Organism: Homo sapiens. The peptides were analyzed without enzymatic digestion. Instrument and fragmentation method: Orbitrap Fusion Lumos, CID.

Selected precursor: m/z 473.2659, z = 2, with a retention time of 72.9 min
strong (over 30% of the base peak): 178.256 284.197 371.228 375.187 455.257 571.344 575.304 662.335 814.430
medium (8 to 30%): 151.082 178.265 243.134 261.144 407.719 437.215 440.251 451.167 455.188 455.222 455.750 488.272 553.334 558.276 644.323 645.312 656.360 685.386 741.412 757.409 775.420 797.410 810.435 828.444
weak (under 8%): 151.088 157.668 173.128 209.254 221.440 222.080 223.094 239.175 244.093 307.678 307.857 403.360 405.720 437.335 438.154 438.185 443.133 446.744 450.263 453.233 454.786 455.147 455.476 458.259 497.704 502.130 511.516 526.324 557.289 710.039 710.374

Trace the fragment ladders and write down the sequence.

With a charge of 2+, the precursor at m/z 473.2659 amounts to 944.517 Da as a neutral molecule.

y ladder as read from the C-terminus, with water plus a proton (19.018) as the base:
y2 261.144: +242.126 = tentatively E + L/I, or K + N, order unknown
y3 375.187: +114.043 = N
y4 488.272: +113.085 = L/I
y5 575.304: +87.032 = S
y6 662.335: +87.031 = S
y7 775.420: +113.085 = L/I
Remainder from the last y ion to MH+: 170.10 = tentatively A + V, or G + L/I, order unknown

From the N-terminus, the b series, with one proton (1.007) as its origin:
b(n) 284.197: +283.190 = residues not identified by this step
b(n) 371.228: +87.031 = S
b(n) 458.259: +87.031 = S
b(n) 571.344: +113.085 = L/I
b(n) 685.386: +114.042 = N
b(n) 814.430: +129.044 = E
Last b -> MH+ - H2O (whole peptide): 113.08 = L/I

Sequence with mass gaps: <gap 170.10>LSSLNEL. L stands for leucine or isoleucine, which have the same mass.

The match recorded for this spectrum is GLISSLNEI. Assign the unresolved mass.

The gap of 170.10 is GL, calculated 170.106.
The peptide's calculated mass is 944.518 Da.

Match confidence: confident, 99%
Ion assignments: 261.14 y2, 375.19 y3, 488.27 y4, 575.30 y5, 662.34 y6, 775.42 y7, 284.20 b3, 371.23 b4, 458.26 b5, 571.34 b6, 685.39 b7, 814.43 b8, 243.13 y2-H2O, 557.29 y5-H2O, 558.28 y5-NH3, 644.32 y6-H2O, 645.31 y6-NH3, 757.41 y7-H2O, 440.25 b5-H2O, 553.33 b6-H2O, 797.41 b8-NH3, 244.09 internal NE